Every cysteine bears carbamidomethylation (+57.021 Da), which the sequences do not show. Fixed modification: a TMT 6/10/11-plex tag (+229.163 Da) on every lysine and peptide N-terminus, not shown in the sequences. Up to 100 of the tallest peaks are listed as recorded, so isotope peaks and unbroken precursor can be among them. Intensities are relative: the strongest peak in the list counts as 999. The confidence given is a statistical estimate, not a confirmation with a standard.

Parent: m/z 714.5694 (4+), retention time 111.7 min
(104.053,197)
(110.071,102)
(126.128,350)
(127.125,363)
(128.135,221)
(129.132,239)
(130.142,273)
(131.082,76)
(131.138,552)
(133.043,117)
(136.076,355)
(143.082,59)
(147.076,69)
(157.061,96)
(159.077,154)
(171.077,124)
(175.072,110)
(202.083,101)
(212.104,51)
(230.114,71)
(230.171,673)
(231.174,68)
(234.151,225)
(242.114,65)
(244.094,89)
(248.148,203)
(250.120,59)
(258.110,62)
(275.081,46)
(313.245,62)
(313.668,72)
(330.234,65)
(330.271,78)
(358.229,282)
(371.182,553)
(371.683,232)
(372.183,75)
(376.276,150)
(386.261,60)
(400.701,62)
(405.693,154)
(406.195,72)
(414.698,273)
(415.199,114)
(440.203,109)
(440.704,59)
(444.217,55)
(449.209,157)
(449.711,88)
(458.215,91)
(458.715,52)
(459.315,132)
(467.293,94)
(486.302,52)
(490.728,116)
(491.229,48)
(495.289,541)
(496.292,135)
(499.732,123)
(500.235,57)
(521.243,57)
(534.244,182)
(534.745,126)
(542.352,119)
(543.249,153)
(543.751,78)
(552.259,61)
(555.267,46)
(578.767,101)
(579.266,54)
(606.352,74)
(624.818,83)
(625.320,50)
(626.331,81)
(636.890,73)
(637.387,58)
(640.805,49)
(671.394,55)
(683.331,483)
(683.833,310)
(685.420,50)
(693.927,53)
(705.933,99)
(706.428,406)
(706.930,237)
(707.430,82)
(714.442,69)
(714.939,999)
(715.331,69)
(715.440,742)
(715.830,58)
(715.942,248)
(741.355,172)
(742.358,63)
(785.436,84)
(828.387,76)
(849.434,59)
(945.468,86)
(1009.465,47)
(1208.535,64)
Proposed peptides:
  QHMDSSTSAASSSNYCNQM(ox)M(ox)K [0.99]
PTMs: oxidation on M19 and oxidation on M20 | Formula: C107[13C]8H185N31[15N]2O43S4 | Monoisotopic mass: 2854.2396 Da | Mass error: +3.1 ppm | Explained intensity: 53% | Backbone bonds with an ion: 8 of 20 | From protein: Ribonuclease pancreatic (RNASE1, P61823) | Position in protein: 37-57 | Observed mass: 2854.248 Da | Stretches of unproven order: T7-S8, A9-M20
Peaks accounted for: 230.171 tag ion, 371.182 b4²⁺, 131.138 reporter, 495.289 b2, 127.125 reporter, 136.076 imm. Y, 126.128 reporter, 358.229 b1, 130.142 reporter, 414.698 b5²⁺, 129.132 reporter, 371.683 b4²⁺ 13C, 128.135 reporter, 248.148 b2²⁺, 104.053 imm. M, 741.355 b4, 449.209 b6-H2O²⁺, 405.693 b5-H2O²⁺, 543.249 b8-H2O²⁺, 376.276 y1, 496.292 b2 13C, 459.315 y2-CH4SO, 499.732 b7-H2O²⁺, 133.043 imm. C(cam), 415.199 b5²⁺ 13C, 110.071 imm. H, 578.767 b9-H2O²⁺, 467.293 a2, 458.215 b6²⁺, 449.711 b6-H2O²⁺ 13C, 626.331 b3, 543.751 b8-H2O²⁺ 13C, 828.387 b5, 372.183 b4²⁺ 13C2, 606.352 y3-CH4SO, 406.195 b5-H2O²⁺ 13C, 313.668 b3²⁺, 230.114 SAA internal, 231.174 tag ion 13C, 330.234 a1, 742.358 b4 13C, 552.259 b8²⁺, 500.235 b7-H2O²⁺ 13C, 579.266 b9-H2O²⁺ 13C, 458.715 b6²⁺ 13C, 212.104 SAA-H2O internal

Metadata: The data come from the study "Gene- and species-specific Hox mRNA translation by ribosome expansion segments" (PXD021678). Organism of origin: Mus musculus. The study asks how a stem-loop in the 5' UTR of mouse Hoxa9 mRNA recruits ribosomes through rRNA expansion segment ES9S. RNA-protein complexes were pulled down with 4xS1m-aptamer fusion RNAs (Hoxa9 elements P3 and P4 in C3H/10T1/2 cell lysate; Hoxa9 IRES180 and an unrelated viral IRES in E11.5 embryo lysate) against an aptamer-only control, and quantified by TMT 6plex. Conditions of this sample: strain: C3H/10T1/2; material: cell lysate; extract: 4xS1m aptamer RNA pulldown, RNase A eluate. Proteolysis: trypsin. The peptide ions were fragmented by HCD; the mass spectrometer was LTQ Orbitrap Elite.